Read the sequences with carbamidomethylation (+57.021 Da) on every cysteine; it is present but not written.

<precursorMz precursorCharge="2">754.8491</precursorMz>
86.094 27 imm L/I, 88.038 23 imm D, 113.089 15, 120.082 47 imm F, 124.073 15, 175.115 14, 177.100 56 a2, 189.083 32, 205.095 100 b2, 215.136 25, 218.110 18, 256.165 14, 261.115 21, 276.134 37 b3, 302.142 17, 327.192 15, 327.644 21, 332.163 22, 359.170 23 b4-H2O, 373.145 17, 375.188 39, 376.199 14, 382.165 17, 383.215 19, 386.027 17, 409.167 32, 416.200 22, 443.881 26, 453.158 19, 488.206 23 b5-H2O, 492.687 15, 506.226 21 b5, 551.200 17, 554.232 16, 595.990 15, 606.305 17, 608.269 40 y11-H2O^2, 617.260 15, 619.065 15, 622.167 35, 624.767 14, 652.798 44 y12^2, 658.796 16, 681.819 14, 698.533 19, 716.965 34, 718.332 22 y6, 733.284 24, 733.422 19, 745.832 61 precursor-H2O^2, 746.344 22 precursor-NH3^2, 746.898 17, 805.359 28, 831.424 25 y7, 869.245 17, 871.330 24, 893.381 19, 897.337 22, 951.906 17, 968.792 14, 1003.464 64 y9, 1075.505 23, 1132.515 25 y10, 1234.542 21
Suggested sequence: GFATEGDIDEVAER (confidence 80%)

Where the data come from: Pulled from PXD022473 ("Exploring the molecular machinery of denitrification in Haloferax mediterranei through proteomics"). Sample species: Haloferax mediterranei ATCC 33500. Experimental condition: strain: R-4 (ATCC 33500); material: membrane fraction (detergent micelles); genotype: wild type; treatment: anaerobic with 50 mM nitrate (denitrifying); time: 6 days anaerobic incubation; medium: 20% salt water with 0.5% yeast extract; extract: Triton X-100 solubilised membrane proteins; method: reversed-phase peptide LC, positive ESI QTOF, Auto MS/MS. Proteolysis was carried out with trypsin. How were the ions fragmented? By CID.